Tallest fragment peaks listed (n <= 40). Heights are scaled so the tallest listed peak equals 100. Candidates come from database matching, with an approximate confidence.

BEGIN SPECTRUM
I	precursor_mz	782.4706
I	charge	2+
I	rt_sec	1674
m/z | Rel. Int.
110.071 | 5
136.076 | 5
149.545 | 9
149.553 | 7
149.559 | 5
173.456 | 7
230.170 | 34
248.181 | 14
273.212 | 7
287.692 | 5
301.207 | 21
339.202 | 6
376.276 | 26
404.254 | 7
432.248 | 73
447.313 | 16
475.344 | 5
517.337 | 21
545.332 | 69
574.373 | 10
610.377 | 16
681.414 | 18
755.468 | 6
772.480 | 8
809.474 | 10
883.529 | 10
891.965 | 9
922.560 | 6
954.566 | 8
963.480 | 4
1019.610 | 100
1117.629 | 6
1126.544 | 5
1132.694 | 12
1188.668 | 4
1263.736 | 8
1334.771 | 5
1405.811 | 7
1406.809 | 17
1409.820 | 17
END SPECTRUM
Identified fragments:
376.276: y1
447.313: y2
610.377: y3
681.414: y4
809.474: y5
922.560: y6
1019.610: y7
1132.694: y8
1263.736: y9
301.207: b1
432.248: b2
545.332: b3
755.468: b5
883.529: b6
954.566: b7
1117.629: b8
1188.668: b9
273.212: a1
404.254: a2
517.337: a3
339.202: internal PLQ
136.076: imm Y
230.170: whole tag
Candidate: (tmt)-AMIPLQAYAK(tmt) (0.99)
Mods: a TMT 6/10/11-plex tag on the N-terminus and a TMT 6/10/11-plex tag on K10
Mass error: +0.4 ppm
Share of listed intensity explained: 78%
Bonds covered: 9 of 9
Protein match: Dynein axonemal heavy chain 1 (DNAH1, Q9P2D7)
Position in protein: 740-749
Observed mass: 1562.927 Da

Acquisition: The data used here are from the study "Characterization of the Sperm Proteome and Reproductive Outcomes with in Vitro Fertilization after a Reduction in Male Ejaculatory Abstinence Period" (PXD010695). The sample derives from Homo sapiens. Sample details: material: sperm from semen; clinical group: normal. The peptides come from proteins digested with trypsin. Measured on Orbitrap Fusion (HCD).